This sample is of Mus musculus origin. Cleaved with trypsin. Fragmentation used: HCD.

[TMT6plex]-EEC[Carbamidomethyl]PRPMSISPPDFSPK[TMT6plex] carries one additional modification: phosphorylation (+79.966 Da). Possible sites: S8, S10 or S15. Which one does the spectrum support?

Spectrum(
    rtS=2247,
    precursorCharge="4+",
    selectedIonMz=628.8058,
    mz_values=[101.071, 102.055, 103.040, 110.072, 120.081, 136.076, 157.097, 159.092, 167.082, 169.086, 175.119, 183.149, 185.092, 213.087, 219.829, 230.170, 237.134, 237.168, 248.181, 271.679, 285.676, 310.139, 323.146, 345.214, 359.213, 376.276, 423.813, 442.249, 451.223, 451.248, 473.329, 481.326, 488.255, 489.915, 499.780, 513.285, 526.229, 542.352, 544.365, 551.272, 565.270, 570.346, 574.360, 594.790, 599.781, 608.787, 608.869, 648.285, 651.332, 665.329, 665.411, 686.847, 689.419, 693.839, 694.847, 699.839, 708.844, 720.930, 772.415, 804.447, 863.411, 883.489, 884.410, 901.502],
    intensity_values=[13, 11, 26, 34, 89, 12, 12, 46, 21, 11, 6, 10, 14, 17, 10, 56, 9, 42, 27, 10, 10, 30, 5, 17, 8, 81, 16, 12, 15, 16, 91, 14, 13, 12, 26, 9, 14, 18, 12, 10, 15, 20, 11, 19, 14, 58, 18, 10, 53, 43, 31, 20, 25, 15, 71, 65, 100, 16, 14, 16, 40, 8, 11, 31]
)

The answer is S15, corresponding to [TMT6plex]-EEC[Carbamidomethyl]PRPMSISPPDFS[Phospho]PK[TMT6plex]. S15 fits b10++ at 708.844 and b13++ at 863.411; the alternative, S10, fails to. Supporting ion data: b8++ at 608.787, b9++ at 665.329 and b10++ at 708.844. Fit: S15, not S8.

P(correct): 0.99
Fragment annotation:
b10++: 708.844
y2: 473.329
imm. F: 120.081
y1: 376.276
b10-H2O++: 699.839
b8++: 608.787
whole tag: 230.170
b9++: 665.329
y2++: 237.168
b13++: 863.411
y6-H3PO4: 901.502
internal PPD: 310.139
y7-H3PO4++: 499.780
y4-H3PO4: 689.419
internal SP-H2O: 167.082
y3-H3PO4: 542.352
y4-H3PO4++: 345.214
internal PD: 213.087
y6-H3PO4++: 451.248
y5-H3PO4: 804.447
b5++: 451.223
b7++: 565.270
internal SP: 185.092
b8-H2O++: 599.781
b2: 488.255
internal SP-CO: 157.097
imm. E: 102.055
b5-NH3: 884.410
b3: 648.285
y3-H3PO4++: 271.679
b1: 359.213